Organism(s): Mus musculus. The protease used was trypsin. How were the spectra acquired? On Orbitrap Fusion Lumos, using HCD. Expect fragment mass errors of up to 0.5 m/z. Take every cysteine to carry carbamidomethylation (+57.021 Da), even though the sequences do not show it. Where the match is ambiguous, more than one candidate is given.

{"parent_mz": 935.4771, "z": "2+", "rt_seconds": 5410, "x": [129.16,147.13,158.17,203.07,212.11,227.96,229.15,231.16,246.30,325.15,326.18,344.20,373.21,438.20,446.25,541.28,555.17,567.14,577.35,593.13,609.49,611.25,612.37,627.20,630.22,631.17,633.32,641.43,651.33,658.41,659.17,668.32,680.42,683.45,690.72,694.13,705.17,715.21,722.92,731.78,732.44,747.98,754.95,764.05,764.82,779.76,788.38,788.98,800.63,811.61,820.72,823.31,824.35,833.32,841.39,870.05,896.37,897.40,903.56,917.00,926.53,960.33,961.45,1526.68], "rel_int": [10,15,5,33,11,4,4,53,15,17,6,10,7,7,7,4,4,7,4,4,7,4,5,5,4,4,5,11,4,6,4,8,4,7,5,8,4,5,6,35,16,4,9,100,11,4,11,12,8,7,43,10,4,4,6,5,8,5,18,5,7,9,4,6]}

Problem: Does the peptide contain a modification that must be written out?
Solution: Yes; oxidation on M12.

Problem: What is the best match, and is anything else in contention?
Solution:
1. MVLPNLLEHETM[+15.9949]AEVK (prob. 0.99)

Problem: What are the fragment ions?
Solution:
764.05 → y13^2
231.16 → b2
820.72 → y14^2
203.07 → a2
147.13 → y1
246.30 → y2
344.20 → b3
129.16 → y1-H2O
823.31 → y7
960.33 → y8
754.95 → y13-H2O^2
694.13 → y6
668.32 → b6
926.53 → parent-H2O^2
446.25 → y4
1526.68 → y13
658.41 → y11^2
870.05 → y15^2
229.15 → y2-NH3
555.17 → b5
593.13 → y5
651.33 → b6-NH3
824.35 → y7+i
961.45 → y8+i

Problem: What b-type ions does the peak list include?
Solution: b2, b3, b5 and b6.